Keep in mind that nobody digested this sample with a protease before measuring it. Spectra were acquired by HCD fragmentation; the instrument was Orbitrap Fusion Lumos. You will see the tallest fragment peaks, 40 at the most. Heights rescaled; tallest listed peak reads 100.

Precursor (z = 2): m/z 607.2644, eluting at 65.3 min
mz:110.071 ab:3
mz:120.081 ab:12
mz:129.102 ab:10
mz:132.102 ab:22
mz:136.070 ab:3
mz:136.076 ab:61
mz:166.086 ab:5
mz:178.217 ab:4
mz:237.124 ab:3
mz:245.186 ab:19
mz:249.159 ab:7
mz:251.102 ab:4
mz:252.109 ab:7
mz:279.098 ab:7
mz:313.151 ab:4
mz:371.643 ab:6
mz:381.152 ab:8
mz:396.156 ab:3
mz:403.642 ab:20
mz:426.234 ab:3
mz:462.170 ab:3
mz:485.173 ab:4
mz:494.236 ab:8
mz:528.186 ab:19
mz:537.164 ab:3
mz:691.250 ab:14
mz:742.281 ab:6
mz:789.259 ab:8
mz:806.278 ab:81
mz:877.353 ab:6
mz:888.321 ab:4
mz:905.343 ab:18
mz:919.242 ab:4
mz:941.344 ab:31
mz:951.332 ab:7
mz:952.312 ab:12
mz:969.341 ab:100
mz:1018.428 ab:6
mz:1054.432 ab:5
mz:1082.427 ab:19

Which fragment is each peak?
y1 +L: 132.10
y2 +L: 245.19
b2 +NH: 252.11
b3 +E: 381.15
b4 +M[Oxidation]: 528.19
b5 +Y: 691.25
b6 +D: 806.28
b6²⁺: 403.64
b7 +Y: 969.34
b7²⁺: 485.17
b8 +L: 1082.43
b6-CH4SO: 742.28
b7-CH4SO: 905.34
b7-H2O: 951.33
b7-NH3: 952.31
b8-CH4SO: 1018.43
a7: 941.34
a8: 1054.43
int YD-CO: 251.10
int YD: 279.10
imm. H: 110.07
imm. Y: 136.08

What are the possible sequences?
NHEM[Oxidation]YDYLL
Confidence: 99%
Other possibilities: none

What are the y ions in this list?
y1 and y2.